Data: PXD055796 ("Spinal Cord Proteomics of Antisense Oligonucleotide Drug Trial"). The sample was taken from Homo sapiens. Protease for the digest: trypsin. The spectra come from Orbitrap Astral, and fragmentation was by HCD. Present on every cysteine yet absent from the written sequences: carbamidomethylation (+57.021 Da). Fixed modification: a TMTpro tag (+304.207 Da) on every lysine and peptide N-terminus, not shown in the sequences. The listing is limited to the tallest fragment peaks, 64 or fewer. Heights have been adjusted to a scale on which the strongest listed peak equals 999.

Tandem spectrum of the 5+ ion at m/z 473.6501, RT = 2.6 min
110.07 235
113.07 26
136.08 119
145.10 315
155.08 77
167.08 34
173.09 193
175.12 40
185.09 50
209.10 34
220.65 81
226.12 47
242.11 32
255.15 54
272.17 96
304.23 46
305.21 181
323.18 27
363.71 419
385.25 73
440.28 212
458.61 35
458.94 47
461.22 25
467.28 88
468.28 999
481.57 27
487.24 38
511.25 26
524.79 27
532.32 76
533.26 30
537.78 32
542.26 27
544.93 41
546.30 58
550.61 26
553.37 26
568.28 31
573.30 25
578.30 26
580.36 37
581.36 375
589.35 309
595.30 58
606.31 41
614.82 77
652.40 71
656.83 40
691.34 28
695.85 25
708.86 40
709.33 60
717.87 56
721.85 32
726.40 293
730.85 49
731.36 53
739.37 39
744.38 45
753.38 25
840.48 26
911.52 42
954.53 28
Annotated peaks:
| m/z | ion |
|---|---|
| 175.12 | y1 +R |
| 272.17 | y2 +P |
| 385.25 | y3 +L |
| 532.32 | y4 +F |
| 589.35 | y5 +G |
| 726.40 | y6 +H |
| 363.71 | y6 2+ |
| 595.30 | y16 3+ |
| 468.28 | b1 +Y |
| 581.36 | b2 +L |
| 652.40 | b3 +A |
| 911.52 | b6 +TAS |
| 255.15 | y2-NH3 |
| 440.28 | a1 |
| 553.37 | a2 |
| 145.10 | int AT-CO |
| 155.08 | int AT-H2O |
| 173.09 | int AT |
| 209.10 | int HA |
| 110.07 | immonium H |
| 136.08 | immonium Y |
| 305.21 | whole tag |
Putative peptide: YLATASTM[+15.9949]DHARHGFLPR [0.99]
Modifications: oxidation on M8
Calculated monoisotopic mass: 2363.2129 Da
Precursor mass error: +0.5 ppm
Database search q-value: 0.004
Source protein: Myelin basic protein (MBP, P02686)
Residues: 148-165
Organism: Homo sapiens
Stretches of unproven order: T4-S6, T7-R12